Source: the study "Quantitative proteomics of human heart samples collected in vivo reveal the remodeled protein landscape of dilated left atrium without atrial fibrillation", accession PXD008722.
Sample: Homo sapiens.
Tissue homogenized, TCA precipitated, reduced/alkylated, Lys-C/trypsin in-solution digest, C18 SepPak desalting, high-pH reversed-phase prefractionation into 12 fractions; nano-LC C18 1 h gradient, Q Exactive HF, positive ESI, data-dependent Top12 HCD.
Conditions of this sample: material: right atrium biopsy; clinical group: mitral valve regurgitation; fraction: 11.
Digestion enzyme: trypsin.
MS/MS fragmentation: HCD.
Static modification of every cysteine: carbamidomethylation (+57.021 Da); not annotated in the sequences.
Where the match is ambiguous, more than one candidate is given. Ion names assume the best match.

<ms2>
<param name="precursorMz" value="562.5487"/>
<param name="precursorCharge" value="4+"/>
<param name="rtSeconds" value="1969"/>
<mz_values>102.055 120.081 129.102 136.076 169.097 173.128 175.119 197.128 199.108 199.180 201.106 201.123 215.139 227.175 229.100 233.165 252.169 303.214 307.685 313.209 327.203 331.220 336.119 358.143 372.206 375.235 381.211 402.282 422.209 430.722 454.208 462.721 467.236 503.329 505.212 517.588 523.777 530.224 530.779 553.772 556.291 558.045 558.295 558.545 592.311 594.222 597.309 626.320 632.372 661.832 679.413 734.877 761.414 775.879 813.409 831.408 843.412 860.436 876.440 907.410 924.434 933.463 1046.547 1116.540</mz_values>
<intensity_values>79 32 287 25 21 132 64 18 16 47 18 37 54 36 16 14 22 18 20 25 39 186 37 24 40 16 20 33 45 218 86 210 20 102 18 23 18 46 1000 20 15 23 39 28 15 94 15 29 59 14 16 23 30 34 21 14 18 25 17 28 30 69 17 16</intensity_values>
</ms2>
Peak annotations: 303.214 y2+, 402.282 y3+, 503.329 y4+, 252.169 y4++, 632.372 y5+, 761.414 y6+, 381.211 y6++, 876.440 y7+, 933.463 y8+, 467.236 y8++, 1046.547 y9+, 523.777 y9++, 597.309 y10++, 661.832 y11++, 775.879 y13++, 517.588 y13+++, 626.320 y16+++, 129.102 y1-H2O+, 307.685 y5-H2O++, 372.206 y6-H2O++, 831.408 y14-NH3++, 679.413 b6-H2O+, 592.311 b10-H2O++, 734.877 b13-H2O++, 102.055 a1+, 215.139 a2+, 558.045 p-H2O++++, 558.295 p-NH3++++, 327.203 internal KPT, 358.143 internal PMQ[Deamidated], 505.212 internal PMQ[Deamidated]F, 120.081 immonium F, 558.545 p-NH3++++ M+1
Shortlist:
* ELKPTKPMQ[Deamidated]FLGDEETVRK - 98%
Mods: deamidation on Q9
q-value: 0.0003
Protein: Phosphoglycerate mutase 2 (PGAM2, P15259)
Protein positions: 223-241
Organism: Homo sapiens
Neutral mass: 2246.166 Da
Stretches of unproven order: E1-K3, P4-K6, P7-M8, R18-K19